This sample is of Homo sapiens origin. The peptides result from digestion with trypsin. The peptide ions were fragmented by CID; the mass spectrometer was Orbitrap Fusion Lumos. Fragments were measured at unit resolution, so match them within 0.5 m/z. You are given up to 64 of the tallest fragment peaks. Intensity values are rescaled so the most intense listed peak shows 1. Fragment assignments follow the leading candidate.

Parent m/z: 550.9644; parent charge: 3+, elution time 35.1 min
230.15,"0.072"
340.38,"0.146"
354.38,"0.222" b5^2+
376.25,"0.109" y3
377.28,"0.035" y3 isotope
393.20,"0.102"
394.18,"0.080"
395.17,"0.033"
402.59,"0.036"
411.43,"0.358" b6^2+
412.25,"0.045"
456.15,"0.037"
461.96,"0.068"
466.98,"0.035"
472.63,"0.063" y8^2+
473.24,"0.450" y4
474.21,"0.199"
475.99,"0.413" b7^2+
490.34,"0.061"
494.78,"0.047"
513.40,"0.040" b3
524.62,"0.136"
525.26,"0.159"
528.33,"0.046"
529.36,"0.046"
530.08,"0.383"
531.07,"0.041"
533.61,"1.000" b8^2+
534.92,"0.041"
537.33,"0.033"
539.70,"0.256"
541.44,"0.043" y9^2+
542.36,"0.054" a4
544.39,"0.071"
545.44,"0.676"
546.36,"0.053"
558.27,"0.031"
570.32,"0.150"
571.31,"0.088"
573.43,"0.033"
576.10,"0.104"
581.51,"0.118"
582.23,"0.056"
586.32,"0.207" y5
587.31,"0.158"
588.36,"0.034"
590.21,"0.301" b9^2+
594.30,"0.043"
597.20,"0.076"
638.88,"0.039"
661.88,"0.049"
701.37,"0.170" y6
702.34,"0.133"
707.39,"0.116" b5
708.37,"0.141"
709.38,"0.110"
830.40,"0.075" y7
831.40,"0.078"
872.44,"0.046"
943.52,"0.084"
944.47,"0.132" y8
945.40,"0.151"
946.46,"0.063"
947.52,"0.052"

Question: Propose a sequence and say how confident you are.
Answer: (+229.16)-LLGGHNEDLPSNR 0.99

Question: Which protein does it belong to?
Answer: BUD13 homolog (BUD13, Q9BRD0), residues 105 to 117.